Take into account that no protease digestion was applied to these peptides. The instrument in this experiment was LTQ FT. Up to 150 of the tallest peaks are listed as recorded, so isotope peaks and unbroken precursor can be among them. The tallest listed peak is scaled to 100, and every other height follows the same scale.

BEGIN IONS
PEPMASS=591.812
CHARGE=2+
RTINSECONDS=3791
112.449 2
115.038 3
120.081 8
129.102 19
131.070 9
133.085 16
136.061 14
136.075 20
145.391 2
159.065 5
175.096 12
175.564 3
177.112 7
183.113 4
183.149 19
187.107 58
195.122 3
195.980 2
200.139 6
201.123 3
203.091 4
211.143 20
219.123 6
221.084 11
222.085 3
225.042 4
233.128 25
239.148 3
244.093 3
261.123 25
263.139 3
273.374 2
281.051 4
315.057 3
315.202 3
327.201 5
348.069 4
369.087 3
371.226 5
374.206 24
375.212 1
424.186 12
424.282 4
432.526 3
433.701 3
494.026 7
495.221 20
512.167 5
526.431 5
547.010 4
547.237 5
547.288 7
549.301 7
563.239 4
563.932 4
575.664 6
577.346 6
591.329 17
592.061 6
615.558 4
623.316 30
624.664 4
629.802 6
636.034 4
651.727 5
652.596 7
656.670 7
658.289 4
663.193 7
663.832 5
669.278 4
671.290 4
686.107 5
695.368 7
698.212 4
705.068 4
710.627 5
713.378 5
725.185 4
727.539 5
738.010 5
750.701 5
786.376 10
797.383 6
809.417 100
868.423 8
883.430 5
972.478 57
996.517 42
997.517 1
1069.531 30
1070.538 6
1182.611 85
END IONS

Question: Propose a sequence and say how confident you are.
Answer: LPYPYYAKPA
Reliability: 0.99

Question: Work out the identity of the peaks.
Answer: [(187.107, "y2"), (315.202, "y3"), (549.301, "y5"), (809.417, "y7"), (972.478, "y8"), (1069.531, "y9"), (211.143, "b2"), (374.206, "b3"), (797.383, "b6"), (868.423, "b7"), (996.517, "b8"), (547.288, "b9^2"), (183.149, "a2"), (1182.611, "prec"), (200.139, "internal AK"), (233.128, "internal PY-CO"), (261.123, "internal PY"), (424.186, "internal YPY"), (495.221, "internal PYYA"), (623.316, "internal PYYAK"), (136.075, "Imm-Y"), (375.212, "b3 iso1"), (997.517, "b8 iso1"), (1070.538, "y9 iso1")]

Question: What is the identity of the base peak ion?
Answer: m/z 809.417 is assigned as y7, that is, the last 7 residues (PYYAKPA), charge 1+.

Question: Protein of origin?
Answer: Kappa-casein (CSN3, P02668, Bos taurus), residues 77 to 86.

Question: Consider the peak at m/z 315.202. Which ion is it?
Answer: At m/z 315.202 the ion is y3, which denotes the last 3 residues (KPA), charge 1+.

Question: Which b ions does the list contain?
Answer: b2, b3, b6, b7, b8 and b9.